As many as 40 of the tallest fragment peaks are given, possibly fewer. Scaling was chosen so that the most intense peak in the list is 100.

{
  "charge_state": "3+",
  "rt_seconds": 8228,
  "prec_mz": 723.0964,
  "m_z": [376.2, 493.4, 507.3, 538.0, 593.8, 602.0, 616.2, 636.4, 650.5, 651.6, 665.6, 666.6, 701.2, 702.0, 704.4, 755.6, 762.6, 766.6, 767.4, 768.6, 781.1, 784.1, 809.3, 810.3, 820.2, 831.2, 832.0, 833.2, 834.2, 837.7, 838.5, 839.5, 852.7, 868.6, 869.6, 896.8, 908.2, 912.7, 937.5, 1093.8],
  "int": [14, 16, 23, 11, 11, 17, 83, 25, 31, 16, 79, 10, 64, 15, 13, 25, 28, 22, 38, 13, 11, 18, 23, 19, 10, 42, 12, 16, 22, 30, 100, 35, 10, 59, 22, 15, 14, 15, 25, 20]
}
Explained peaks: y1 +K(+229.16) (376.2), y2 +M (507.3), y3 +E (636.4), y4 +M (767.4), y5 +A (838.5), y6 +V (937.5), y7^2 +H (538.0), y8^2 +Q (602.0), y9^2 +P (650.5), b5 (755.6), b6 +L (868.6), b8 +PQ (1093.8), b9^2 +H (616.2), b10^2 +V (665.6), b11^2 +A (701.2), b12^2 +M (766.6), b13^2 +E (831.2), b14^2 +M (896.8), y4 isotope (768.6), y5 isotope (839.5), b6 isotope (869.6)
Leading candidate: (+229.16)-LLLSVLPQHVAMEMK(+229.16) [0.99]
Monoisotopic mass: 2166.2674 Da; Mass error: -0.0 ppm; Organism: Homo sapiens; Neutral mass: 2166.267 Da

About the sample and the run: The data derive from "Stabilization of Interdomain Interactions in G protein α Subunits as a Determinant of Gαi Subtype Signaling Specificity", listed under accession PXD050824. This one is from Homo sapiens. The proteins had been digested by trypsin. Acquisition: CID on Orbitrap Fusion. Fragment masses are of low resolution, good to about 0.5 m/z.